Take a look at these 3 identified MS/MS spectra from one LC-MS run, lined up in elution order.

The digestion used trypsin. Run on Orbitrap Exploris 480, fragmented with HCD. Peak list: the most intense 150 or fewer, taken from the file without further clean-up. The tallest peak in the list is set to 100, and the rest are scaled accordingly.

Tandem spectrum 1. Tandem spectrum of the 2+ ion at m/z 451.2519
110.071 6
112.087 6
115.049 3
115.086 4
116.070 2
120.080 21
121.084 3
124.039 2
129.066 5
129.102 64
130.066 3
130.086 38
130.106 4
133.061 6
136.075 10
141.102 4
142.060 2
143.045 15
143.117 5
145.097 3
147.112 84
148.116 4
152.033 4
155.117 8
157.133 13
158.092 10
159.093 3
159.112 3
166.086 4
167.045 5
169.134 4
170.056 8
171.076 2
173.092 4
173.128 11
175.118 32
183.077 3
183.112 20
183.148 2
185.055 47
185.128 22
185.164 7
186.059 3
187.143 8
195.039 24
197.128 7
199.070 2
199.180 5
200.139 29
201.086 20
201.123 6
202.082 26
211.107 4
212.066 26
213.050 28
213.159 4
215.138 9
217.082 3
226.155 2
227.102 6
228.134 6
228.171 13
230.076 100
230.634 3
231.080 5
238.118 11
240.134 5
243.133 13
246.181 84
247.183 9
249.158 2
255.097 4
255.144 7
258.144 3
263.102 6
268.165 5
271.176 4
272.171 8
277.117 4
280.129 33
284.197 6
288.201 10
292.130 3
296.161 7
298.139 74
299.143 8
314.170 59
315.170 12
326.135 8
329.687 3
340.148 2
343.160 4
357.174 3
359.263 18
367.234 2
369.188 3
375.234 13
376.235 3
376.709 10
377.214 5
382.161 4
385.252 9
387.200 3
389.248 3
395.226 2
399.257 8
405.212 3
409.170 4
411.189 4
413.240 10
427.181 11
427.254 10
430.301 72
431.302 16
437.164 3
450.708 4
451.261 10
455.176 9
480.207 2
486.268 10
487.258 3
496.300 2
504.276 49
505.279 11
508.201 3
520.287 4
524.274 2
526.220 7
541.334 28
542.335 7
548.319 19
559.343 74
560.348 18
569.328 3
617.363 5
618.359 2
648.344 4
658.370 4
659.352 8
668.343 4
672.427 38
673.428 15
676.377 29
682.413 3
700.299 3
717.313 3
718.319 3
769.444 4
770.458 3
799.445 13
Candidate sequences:
- DNIEAIVK	98%
Mods: none | Chemical formula: C39H68N10O14 | Share of listed intensity explained: 48%
Marked peaks:
y1 147.112
y2 246.181
y3 359.263
y4 430.301
y5 559.343
y6 672.427
b2 230.076
b3 343.160
y1-H2O 129.102
y1-NH3 130.086
y2-H2O 228.171
y5-H2O 541.334
y7-NH3 769.444
b2-H2O 212.066
b2-NH3 213.050
b3-NH3 326.135
b4-NH3 455.176
a2 202.082
internal AIV 284.197
internal IEA-H2O 296.161
internal IEA 314.170
internal NIE 357.174
internal EAIV 413.240
internal IEAI 427.254
y1-H2O M+1 130.106
y1 M+1 148.116
b2 M+1 231.080
y2 M+1 247.183
y4 M+1 431.302
y5-H2O M+1 542.335
y5 M+1 560.348
y6 M+1 673.428

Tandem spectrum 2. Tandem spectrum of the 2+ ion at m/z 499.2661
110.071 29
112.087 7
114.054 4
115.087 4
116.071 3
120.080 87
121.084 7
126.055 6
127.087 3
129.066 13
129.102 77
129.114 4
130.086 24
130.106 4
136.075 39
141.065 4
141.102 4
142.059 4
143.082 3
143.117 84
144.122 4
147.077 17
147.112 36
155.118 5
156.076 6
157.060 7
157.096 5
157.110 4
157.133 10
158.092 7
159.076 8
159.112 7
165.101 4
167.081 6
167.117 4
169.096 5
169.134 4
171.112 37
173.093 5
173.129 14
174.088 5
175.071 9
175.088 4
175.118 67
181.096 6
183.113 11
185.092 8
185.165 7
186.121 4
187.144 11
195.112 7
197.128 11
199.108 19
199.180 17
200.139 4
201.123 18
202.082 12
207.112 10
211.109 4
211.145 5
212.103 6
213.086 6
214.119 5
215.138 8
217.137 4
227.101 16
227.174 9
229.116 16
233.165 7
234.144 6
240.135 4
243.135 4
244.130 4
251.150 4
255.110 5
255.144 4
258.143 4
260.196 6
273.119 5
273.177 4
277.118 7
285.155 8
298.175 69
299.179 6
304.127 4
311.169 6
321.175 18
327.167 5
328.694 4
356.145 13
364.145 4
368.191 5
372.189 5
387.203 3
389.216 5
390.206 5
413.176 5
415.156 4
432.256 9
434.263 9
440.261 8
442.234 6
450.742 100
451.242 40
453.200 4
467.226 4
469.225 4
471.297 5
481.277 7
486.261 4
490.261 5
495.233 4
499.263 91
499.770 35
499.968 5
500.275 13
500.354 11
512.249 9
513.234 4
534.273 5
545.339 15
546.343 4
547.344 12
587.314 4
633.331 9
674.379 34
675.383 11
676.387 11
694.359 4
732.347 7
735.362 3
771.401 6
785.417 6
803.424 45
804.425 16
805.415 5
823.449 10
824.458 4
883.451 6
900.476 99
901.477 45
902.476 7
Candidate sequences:
- SSFEIISSK	90%
Mods: none | Chemical formula: C44H72N10O16 | Share of listed intensity explained: 23%
Marked peaks:
y1 147.112
y2 234.144
y3 321.175
y4 434.263
y5 547.344
y6 676.387
y7 823.449
b2 175.071
y1-H2O 129.102
y1-NH3 130.086
b2-H2O 157.060
b3-H2O 304.127
a2 147.077
prec-H2O++ 490.261
prec++ 499.263
imm. F 120.080
imm. F M+1 121.084
y1-H2O M+1 130.106
y7 M+1 824.458

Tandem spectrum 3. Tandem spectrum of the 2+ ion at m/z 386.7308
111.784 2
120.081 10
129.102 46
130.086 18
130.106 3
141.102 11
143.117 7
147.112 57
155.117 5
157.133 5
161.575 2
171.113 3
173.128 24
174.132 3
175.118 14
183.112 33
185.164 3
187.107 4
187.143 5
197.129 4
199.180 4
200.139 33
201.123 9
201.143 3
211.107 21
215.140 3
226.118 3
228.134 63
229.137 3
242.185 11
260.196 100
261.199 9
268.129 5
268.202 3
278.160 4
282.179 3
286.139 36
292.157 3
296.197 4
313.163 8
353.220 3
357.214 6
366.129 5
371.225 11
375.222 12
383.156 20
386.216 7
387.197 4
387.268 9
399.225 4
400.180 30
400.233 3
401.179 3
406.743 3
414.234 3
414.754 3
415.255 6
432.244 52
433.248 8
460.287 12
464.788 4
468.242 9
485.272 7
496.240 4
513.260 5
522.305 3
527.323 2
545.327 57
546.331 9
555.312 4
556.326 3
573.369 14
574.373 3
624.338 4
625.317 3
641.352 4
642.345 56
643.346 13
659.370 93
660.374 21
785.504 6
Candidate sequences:
- INLGDLK	98%
Mods: none | Chemical formula: C34H61N9O11 | Share of listed intensity explained: 72%
Marked peaks:
y1 147.112
y2 260.196
y3 375.222
y4 432.244
y5 545.327
y6 659.370
b2 228.134
b5 513.260
y1-H2O 129.102
y1-NH3 130.086
y2-H2O 242.185
y3-H2O 357.214
y4-H2O 414.234
y5-H2O 527.323
y6-NH3 642.345
b2-NH3 211.107
b5-NH3 496.240
a2 200.139
a5 485.272
internal LG-CO 143.117
internal LG 171.113
internal LGD 286.139
internal LGDL 399.225
internal NLGD 400.180
y1-H2O M+1 130.106
a2 M+1 201.143
b2 M+1 229.137
y2 M+1 261.199
internal NLGD M+1 401.179
y4 M+1 433.248
y5 M+1 546.331
y6-NH3 M+1 643.346
y6 M+1 660.374